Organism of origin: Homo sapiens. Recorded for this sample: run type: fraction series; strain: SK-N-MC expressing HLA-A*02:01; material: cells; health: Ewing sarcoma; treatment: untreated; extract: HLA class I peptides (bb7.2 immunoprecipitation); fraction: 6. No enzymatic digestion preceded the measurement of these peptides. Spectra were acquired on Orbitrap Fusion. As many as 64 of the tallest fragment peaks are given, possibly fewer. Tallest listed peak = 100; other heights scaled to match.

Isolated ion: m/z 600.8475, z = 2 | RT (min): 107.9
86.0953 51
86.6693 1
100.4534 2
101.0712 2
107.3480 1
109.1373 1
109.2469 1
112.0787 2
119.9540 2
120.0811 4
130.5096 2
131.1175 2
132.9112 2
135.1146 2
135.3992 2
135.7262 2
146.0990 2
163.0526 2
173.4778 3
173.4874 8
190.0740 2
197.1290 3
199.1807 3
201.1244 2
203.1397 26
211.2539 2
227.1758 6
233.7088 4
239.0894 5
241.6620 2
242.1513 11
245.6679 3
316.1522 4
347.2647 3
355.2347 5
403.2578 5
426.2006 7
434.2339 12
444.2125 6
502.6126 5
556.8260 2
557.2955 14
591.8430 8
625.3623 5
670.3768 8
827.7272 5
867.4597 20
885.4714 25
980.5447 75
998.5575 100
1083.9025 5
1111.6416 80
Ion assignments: imm(L/I) 86.0953, imm(Q) 101.0712, internal IL-CO 199.1807, internal LS 201.1244, y2 203.1397, internal IL 227.1758, b2 242.1513, internal LSD 316.1522, b3 355.2347, y4 403.2578, internal QLSD 444.2125, b5 557.2955, prec-H2O²⁺ 591.8430, b6 670.3768, b8-H2O 867.4597, b8 885.4714, b9-H2O 980.5447, b9 998.5575, b10 1111.6416
What it could be:
1. IQLSDLQSILA: confident, 99%
Mods: none | Elemental formula: C53H93N13O18 | Calculated mass: 1199.6762 Da | Precursor mass error: +3.6 ppm | Backbone bonds with an ion: 8 of 10 | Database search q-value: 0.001 | Protein match: Proteasomal ubiquitin receptor ADRM1 (ADRM1, Q16186) | Position in protein: 262-272 | Species: Homo sapiens | Neutral mass: 1199.680 Da | Order taken from the database: I1-Q2, S4-D5